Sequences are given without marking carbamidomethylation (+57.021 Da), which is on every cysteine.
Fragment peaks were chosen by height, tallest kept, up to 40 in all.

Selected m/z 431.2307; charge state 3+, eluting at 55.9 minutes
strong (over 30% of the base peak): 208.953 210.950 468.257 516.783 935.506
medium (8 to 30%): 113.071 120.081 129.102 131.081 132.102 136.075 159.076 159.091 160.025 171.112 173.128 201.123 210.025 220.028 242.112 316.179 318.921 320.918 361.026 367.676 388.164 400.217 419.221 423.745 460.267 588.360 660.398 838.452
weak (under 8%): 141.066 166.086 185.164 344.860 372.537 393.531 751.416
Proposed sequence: GTTPPSYKVRW
Probability correct: 0.99
Theoretical neutral mass: 1290.6721 Da
Intensity explained: 45%
Bonds covered: 7 of 10
Protein match: Hyaluronan and proteoglycan link protein 2 (HAPLN2, Q9GZV7)
Species: Homo sapiens
Precursor neutral mass: 1290.670 Da
What each peak is:
  460.267 y3+
  588.360 y4+
  751.416 y5+
  838.452 y6+
  935.506 y7+
  468.257 y7++
  516.783 y8++
  344.860 y8+++
  159.076 b2+
  141.066 b2-H2O+
  242.112 b3-H2O+
  131.081 a2+
  136.075 imm Y
  159.091 imm W

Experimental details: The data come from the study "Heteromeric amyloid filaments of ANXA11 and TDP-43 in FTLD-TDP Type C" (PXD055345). Taxonomy: Homo sapiens. Sample details: material: prefrontal cortex, sarkosyl-insoluble filament extract; clinical group: FTLD-TDP type C; extract: sarkosyl-insoluble, chymotrypsin digest; fraction: 1. Protease for the digest: chymotrypsin. Note that the data were acquired on Q Exactive Plus with HCD fragmentation.